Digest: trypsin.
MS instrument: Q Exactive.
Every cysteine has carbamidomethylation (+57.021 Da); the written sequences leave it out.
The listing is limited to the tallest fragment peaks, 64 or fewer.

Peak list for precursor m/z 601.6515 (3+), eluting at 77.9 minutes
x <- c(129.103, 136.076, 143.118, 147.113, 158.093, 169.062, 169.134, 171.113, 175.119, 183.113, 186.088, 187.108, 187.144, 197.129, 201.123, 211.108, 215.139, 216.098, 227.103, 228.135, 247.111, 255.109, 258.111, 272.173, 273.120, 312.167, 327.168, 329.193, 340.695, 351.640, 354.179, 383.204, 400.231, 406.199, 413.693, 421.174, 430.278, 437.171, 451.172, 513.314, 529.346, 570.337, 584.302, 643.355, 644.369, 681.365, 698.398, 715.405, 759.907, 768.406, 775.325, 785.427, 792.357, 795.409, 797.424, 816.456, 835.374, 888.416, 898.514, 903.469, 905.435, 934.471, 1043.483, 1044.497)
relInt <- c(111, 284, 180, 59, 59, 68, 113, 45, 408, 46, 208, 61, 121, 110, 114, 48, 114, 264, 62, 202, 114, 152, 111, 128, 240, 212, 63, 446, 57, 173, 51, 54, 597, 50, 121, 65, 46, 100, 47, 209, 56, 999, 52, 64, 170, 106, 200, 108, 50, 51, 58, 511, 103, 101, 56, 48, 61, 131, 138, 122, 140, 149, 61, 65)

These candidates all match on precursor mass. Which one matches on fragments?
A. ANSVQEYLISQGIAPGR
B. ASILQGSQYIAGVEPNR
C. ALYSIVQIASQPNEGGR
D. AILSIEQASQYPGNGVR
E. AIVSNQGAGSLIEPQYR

The peptide is ANSVQEYLISQGIAPGR (A).

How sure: very high, 99%
Annotated peaks: 136.076 = Imm-Y; 143.118 = internal GI-CO; 158.093 = a2; 169.062 = b2-NH3; 171.113 = internal GI; 175.119 = y1; 183.113 = internal IS-H2O; 186.088 = b2; 187.108 = internal SV; 201.123 = internal IS; 216.098 = internal SQ; 228.135 = internal VQ; 255.109 = b3-H2O; 258.111 = internal QE; 273.120 = b3; 312.167 = y3-NH3; 329.193 = y3; 354.179 = b4-H2O; 383.204 = y4-NH3; 400.231 = y4; 406.199 = internal EYL; 421.174 = internal QEY; 513.314 = y5; 570.337 = y6; 643.355 = y12-H2O++; 681.365 = y7-NH3; 698.398 = y7; 768.406 = y8-NH3; 775.325 = b7-NH3; 785.427 = y8; 792.357 = b7; 888.416 = b8-NH3; 898.514 = y9; 905.435 = b8